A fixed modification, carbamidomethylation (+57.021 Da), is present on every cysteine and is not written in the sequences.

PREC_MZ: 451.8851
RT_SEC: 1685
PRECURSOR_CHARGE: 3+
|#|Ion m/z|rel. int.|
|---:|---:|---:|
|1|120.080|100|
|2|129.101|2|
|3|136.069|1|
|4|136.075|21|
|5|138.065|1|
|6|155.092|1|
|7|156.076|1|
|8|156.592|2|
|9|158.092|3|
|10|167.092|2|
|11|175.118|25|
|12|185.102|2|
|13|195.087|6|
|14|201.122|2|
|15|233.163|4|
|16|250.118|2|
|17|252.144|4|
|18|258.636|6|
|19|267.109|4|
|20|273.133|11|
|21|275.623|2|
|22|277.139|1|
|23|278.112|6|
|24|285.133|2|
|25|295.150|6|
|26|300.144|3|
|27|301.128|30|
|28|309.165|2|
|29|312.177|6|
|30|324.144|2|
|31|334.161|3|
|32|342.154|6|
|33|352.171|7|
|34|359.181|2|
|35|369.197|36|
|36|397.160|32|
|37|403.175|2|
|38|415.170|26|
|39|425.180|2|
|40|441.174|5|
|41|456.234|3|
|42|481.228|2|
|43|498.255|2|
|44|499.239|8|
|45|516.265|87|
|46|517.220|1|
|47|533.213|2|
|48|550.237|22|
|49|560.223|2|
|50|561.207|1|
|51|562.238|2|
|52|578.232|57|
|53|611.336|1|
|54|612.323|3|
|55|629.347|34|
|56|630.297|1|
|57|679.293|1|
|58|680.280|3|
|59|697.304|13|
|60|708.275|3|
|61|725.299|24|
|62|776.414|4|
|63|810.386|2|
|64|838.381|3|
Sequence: HYNYFIFGHR - firm
Formula: C66H84N18O14
Calculated monoisotopic mass: 1352.6414 Da
Intensity explained: 92%
Bond coverage: 8 of 9
Precursor neutral mass: 1352.633 Da
Peaks accounted for: 120.080 [Imm-F], 136.075 [Imm-Y], 156.592 [y2^2], 158.092 [y1-17], 167.092 [int(GH-28)], 175.118 [y1], 185.102 [y3^2], 195.087 [int(GH)], 250.118 [int(YN-28)], 258.636 [y4^2], 273.133 [a2], 278.112 [int(YN)], 295.150 [y2-17], 301.128 [b2], 312.177 [y2], 342.154 [int(FGH)], 352.171 [y3-17], 369.197 [y3], 397.160 [b3-18], 415.170 [b3], 425.180 [int(NYF)], 441.174 [int(YNY)], 498.255 [y4-18], 499.239 [y4-17], 516.265 [y4], 550.237 [a4], 560.223 [b4-18], 561.207 [b4-17], 578.232 [b4], 612.323 [y5-17], 629.347 [y5], 697.304 [a5], 708.275 [b5-17], 725.299 [b5], 776.414 [y6], 810.386 [a6], 838.381 [b6]

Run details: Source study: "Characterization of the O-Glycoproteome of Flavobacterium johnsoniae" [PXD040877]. Source organism: Flavobacterium johnsoniae UW101. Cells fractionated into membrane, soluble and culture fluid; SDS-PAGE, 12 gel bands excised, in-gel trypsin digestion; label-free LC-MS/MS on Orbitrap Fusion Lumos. Conditions of this sample: strain: UW101; material: soluble fraction; extract: SDS-PAGE gel bands, trypsin digest. Protein cleavage by trypsin. The peptides were measured on Orbitrap Fusion Lumos.